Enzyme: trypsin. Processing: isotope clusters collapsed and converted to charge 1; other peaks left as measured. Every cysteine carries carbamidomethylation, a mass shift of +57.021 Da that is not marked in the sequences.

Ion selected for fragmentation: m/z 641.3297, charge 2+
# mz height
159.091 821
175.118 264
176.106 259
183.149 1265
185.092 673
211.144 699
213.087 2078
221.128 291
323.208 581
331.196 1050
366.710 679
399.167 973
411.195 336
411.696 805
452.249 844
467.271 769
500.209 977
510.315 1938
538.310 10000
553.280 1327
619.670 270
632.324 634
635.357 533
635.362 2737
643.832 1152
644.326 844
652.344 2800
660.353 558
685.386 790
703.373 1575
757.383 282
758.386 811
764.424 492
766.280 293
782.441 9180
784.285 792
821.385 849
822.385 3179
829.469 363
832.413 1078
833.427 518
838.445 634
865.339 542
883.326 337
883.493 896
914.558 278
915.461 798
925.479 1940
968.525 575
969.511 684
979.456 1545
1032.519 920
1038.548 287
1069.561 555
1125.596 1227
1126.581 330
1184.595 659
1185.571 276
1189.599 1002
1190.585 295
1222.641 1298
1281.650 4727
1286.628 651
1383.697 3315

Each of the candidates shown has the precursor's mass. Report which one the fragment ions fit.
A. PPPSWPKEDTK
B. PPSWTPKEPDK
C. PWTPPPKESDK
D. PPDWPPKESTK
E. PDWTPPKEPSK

Answer E: PDWTPPKEPSK. b and y ions matched in the spectrum: 1 for A, 1 for B, 2 for C, 1 for D and 9 for E.

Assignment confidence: very strong
What each peak is: 159.091 -> immonium W; 185.092 -> a2; 213.087 -> b2; 323.208 -> internal PPK; 331.196 -> y3; 399.167 -> b3; 452.249 -> internal PPKE; 500.209 -> b4; 632.324 -> p-H2O²⁺; 685.386 -> y6; 764.424 -> y7-H2O; 782.441 -> y7; 883.493 -> y8; 1069.561 -> y9; 1184.595 -> y10; 1281.650 -> p